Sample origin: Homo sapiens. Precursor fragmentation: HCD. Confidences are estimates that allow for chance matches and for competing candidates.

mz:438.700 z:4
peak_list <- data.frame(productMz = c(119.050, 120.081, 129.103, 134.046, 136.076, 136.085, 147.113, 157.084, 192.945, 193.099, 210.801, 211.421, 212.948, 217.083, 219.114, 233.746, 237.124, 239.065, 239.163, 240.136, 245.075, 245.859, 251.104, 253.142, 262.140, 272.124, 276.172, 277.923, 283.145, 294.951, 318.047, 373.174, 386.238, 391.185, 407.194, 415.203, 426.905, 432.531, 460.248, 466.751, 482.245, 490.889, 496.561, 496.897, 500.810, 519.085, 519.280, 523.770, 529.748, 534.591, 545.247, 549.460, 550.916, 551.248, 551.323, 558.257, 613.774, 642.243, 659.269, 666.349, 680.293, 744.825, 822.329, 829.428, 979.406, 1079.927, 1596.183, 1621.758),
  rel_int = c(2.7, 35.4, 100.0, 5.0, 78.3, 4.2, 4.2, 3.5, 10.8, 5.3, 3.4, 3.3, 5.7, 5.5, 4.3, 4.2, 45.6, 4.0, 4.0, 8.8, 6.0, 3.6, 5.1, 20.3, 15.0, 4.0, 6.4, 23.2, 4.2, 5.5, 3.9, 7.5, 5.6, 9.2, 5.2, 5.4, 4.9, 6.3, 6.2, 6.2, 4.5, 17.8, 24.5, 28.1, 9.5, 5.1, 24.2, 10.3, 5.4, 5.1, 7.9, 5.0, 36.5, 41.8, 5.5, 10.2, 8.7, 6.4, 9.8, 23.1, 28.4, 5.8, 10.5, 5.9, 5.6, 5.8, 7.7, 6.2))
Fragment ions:
| m/z | ion |
|---|---|
| 134.046 | y1 +D |
| 262.140 | y2 +K |
| 391.185 | y3 +E |
| 519.280 | y4 +K |
| 666.349 | y5 +F |
| 529.748 | y8^2 +NDY |
| 558.257 | y9^2 +G |
| 680.293 | y11^2 +DE |
| 496.561 | y12^3 +K |
| 550.916 | y13^3 +Y |
| 373.174 | y3-H2O |
| 613.774 | y10-H2O^2 |
| 237.124 | a2 |
| 276.172 | int FK |
| 407.194 | int YKD |
| 120.081 | F immonium |
| 136.076 | Y immonium |
| 496.897 | y12^3 M+1 |
| 551.248 | y13^3 M+1 |
ID: TYKDEGNDYFKEKD
Reliability: 99%
Lower-ranked matches: -
PTMs: none | Explained intensity: 51% | Bonds covered: 10 of 13 | Source protein: Tetratricopeptide repeat protein 4 (TTC4, O95801) | Organism: Homo sapiens | Neutral mass: 1750.771 Da | Residues whose order the peaks leave open: D4-E5, N7-Y9